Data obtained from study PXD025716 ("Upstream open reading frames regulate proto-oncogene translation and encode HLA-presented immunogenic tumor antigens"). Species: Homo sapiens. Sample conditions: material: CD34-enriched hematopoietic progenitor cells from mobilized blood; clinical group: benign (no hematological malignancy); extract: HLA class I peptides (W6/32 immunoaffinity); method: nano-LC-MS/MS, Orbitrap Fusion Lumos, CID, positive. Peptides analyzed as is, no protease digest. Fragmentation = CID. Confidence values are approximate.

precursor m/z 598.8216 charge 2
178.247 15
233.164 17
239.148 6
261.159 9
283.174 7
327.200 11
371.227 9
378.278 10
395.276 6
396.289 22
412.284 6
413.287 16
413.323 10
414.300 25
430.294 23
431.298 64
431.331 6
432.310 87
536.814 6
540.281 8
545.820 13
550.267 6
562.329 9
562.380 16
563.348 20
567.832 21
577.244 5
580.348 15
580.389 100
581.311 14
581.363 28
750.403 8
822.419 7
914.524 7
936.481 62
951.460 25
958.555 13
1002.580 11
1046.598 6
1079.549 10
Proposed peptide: FIWDFIEKV (confidence 99%)
Monoisotopic mass: 1195.6277 Da; Precursor mass error: +0.8 ppm; Protein: DENN domain-containing protein 5B (DENND5B, Q6ZUT9); Protein's organism: Homo sapiens; Observed mass: 1195.629 Da; Order not shown by the fragments: F1-I2, D4-I6
Peak identities:
750.40 → y6
936.48 → y7
261.16 → b2
822.42 → b6
951.46 → b7
1079.55 → b8
540.28 → b8^2
233.16 → a2